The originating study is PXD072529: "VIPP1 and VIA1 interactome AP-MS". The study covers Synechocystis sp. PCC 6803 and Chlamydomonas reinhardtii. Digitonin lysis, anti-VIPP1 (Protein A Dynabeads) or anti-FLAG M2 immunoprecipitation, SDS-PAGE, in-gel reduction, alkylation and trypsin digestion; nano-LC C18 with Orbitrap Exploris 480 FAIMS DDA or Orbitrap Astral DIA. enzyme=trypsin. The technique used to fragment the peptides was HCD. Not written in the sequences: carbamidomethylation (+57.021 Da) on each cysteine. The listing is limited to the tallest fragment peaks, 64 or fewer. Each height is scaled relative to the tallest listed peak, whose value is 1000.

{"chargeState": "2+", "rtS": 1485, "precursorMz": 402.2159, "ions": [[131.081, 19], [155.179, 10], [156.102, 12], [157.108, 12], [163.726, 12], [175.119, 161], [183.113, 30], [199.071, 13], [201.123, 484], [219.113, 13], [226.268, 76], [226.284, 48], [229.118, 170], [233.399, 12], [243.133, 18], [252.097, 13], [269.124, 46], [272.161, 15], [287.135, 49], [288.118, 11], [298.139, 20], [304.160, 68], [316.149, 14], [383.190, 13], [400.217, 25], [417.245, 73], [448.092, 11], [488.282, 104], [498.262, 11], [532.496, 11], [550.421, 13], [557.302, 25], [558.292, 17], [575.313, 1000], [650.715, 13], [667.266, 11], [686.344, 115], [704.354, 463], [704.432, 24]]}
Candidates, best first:
1) VESAIER (confidence 0.99)
Modified residues: none
Elemental formula: C33H58N10O13
Monoisotopic mass: 802.4185 Da
Mass error: -1.5 ppm
Matched intensity: 87%
Bond coverage: 6 of 6
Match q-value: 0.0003
Order not fixed by the main ion series: none
Fragment assignments:
y1-H2O 157.108
y1 175.119
a2 201.123
b2 229.118
internal IE 243.133
internal SAI 272.161
y2-NH3 287.135
internal ESA 288.118
b3-H2O 298.139
y2 304.160
b3 316.149
y3-NH3 400.217
y3 417.245
y4 488.282
y5-H2O 557.302
y5-NH3 558.292
y5 575.313
y6-H2O 686.344
y6 704.354